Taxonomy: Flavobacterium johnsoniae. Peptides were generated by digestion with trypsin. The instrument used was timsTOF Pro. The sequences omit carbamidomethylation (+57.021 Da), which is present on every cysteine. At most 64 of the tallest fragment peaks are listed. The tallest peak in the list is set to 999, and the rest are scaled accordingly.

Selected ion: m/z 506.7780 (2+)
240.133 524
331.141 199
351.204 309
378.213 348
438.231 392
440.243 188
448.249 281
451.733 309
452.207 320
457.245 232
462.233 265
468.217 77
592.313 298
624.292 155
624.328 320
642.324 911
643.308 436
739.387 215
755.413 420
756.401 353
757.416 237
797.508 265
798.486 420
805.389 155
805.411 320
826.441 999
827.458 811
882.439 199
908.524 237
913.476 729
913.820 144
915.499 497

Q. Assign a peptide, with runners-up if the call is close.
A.
1. VSAIGFSGFK	very high, 99%

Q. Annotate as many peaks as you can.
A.
240.13,b(3)-H2O
351.20,y(3)
378.21,y(7) 2+
438.23,y(4)
457.25,y(9) 2+
642.32,y(6)
755.41,y(7)
826.44,y(8)
913.48,y(9)

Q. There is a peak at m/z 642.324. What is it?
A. The ion at m/z 642.324 is y(6), corresponding to the last 6 residues (GFSGFK), charge 1+.

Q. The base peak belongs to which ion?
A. For m/z 826.441, the assignment is y(8): the last 8 residues (AIGFSGFK), charge 1+.